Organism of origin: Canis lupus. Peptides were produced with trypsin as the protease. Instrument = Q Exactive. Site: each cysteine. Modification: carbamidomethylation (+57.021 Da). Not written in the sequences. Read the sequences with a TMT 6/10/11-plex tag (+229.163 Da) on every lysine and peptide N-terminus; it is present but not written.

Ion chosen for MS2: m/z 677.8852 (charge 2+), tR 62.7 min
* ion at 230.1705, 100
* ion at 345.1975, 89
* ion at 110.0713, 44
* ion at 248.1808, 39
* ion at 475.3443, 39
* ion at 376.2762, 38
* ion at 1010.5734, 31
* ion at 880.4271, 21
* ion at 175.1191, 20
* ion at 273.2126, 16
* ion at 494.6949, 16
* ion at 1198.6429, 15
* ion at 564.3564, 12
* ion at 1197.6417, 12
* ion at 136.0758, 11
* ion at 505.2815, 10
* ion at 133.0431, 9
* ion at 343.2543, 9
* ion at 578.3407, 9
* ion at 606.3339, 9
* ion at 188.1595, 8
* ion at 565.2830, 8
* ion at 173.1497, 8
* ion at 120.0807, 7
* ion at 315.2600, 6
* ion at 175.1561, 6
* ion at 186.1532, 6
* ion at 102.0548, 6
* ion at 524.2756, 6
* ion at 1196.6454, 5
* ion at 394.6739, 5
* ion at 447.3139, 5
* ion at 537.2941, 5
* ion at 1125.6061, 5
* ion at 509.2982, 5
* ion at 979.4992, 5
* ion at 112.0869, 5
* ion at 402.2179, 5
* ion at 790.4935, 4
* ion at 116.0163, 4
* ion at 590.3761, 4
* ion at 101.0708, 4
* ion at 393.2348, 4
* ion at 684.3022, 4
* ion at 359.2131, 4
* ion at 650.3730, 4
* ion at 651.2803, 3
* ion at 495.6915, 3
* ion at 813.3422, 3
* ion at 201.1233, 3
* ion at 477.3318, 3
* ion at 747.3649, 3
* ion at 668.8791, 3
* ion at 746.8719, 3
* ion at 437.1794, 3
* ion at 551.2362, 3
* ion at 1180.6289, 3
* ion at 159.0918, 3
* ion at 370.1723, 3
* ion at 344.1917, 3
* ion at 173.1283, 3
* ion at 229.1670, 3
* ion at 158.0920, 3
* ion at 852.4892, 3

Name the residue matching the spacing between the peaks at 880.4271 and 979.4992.
Measured gap 99.0721 versus residue mass 99.0684: a match to valine (V).

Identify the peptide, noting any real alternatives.
N(+0.98)GYISDVK
Match confidence: confident, 99%

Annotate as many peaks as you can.
  136.0758 imm Y
  230.1705 cleaved tag
  345.1975 b1
  376.2762 y1
  402.2179 b2
  475.3443 y2
  565.2830 b3
  590.3761 y3
  668.8791 p-H2O 2+
  790.4935 y5
  880.4271 b6
  979.4992 b7
  1010.5734 y7

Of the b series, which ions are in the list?
b1, b2, b3, b6 and b7.

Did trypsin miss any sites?
It has none.

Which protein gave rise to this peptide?
Coagulation factor XIII B chain (F13B, A0A8C0P1H6), residues 50 to 57 (not unique: other genes encoding it, 1).

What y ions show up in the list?
y1, y2, y3, y5 and y7.